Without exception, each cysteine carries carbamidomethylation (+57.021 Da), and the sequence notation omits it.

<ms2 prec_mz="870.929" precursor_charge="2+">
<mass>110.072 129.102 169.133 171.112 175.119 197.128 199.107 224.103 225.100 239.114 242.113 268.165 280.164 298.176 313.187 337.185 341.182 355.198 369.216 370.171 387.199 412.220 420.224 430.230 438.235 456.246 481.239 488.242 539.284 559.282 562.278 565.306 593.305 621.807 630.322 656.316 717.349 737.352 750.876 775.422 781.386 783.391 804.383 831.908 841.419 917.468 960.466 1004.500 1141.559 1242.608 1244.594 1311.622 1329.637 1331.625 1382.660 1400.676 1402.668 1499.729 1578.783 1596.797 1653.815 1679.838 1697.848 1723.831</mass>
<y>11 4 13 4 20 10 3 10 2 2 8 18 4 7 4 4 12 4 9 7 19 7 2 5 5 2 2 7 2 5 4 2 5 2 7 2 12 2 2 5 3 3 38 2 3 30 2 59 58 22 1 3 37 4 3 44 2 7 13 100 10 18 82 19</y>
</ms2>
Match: [Carbamyl]-TPVASTHSISSAATPDR
Match probability: 0.90
Chemical formula: C71H117N23O28
Theoretical neutral mass: 1739.8438 Da
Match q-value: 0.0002
Protein match: MAP/microtubule affinity-regulating kinase 3 (MARK3, P27448)
Protein positions: 536-552
Measured neutral mass: 1739.843 Da
Matched peaks:
1596.797,y16
1004.500,y10
1141.559,y11
1400.676,y14
804.383,y8
1329.637,y13
917.468,y9
1242.608,y12
175.119,y1
387.199,y3
268.165,int(PVA)
1578.783,y16-18
169.133,int(PV-28)
341.182,b3
717.349,y7
110.072,immonium H
197.128,int(PV)
224.103,b2-18
242.113,b2
370.171,y3-17
630.322,y6
488.242,y4
412.220,b4
559.282,y5
593.305,int(PVASTH)
562.278,y11-18^2
355.198,int(PVAS)
171.112,int(VA)
313.187,a3
1311.622,y13-18
199.107,int(TP)
1382.660,y14-18
621.807,y12^2
239.114,int(TH)
481.239,b5-18
456.246,int(PVAST)
656.316,y13-18^2
225.100,int(HS)
737.352,b7

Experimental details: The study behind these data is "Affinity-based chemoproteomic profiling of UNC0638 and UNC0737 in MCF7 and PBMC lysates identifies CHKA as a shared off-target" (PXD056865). Taxonomy: Homo sapiens. Conditions of this sample: strain: MCF7; material: whole cell lysate; extract: affinity pull-down on immobilised UNC0965 (biotinylated UNC0638). The proteins underwent trypsin digestion. Spectra from Q Exactive. Charge deconvolution was applied to those fragments whose charge was readable.